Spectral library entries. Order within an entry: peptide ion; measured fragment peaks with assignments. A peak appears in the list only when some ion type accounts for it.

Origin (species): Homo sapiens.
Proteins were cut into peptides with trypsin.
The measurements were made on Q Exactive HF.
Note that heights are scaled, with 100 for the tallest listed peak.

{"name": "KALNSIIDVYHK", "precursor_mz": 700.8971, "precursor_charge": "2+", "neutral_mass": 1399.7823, "data": [[110.071,92,"imm H"],[129.102,100,"y1-H2O"],[130.086,19,"y1-NH3"],[136.076,38,"imm Y"],[147.113,23,"y1"],[200.140,22,"b2"],[266.162,15,"y2-H2O"],[284.172,47,"y2"],[313.223,22,"b3"],[410.238,12,"b4-NH3"],[447.235,15,"y3"],[546.302,27,"y4"],[774.415,23,"y6"],[855.494,26,"b8"],[974.533,25,"y8"],[1117.630,27,"b10"],[1272.694,23,"y11"]]}
Probability: 0.99

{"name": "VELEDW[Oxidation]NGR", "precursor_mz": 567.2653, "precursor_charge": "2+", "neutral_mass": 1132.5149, "data": [[84.045,8,"imm E-H2O"],[86.097,55,"imm L/I"],[102.055,26,"imm E"],[158.093,3,"y1-NH3"],[159.091,3,"imm W"],[175.119,10,"y1"],[201.123,97,"a2"],[215.139,18,"internal-EL-CO"],[225.123,5,"internal-EL-H2O"],[229.118,100,"b2"],[232.140,9,"y2"],[243.134,12,"internal-EL"],[245.077,3,"internal-ED"],[329.156,3,"y3-NH3"],[342.204,8,"b3"],[346.184,12,"y3"],[358.160,9,"internal-LED"],[471.244,3,"b4"],[530.247,34,"y4-H2O"],[548.258,29,"y4"],[645.269,6,"y5-H2O"],[663.283,42,"y5"],[774.314,9,"y6-H2O"],[775.305,4,"y6-NH3"],[792.327,46,"y6"],[905.410,65,"y7"],[1016.442,5,"y8-H2O"],[1034.455,11,"y8"]]}
Probability: 0.90

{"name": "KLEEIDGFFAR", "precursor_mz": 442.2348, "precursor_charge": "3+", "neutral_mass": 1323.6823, "data": [[120.081,100,"imm F"],[175.119,39,"y1"],[242.186,8,"b2"],[246.156,33,"y2"],[371.227,12,"b3"],[393.225,67,"y3"],[500.270,19,"b4"],[597.312,28,"y5"],[613.361,10,"b5"],[712.339,16,"y6"]]}
Probability: 0.99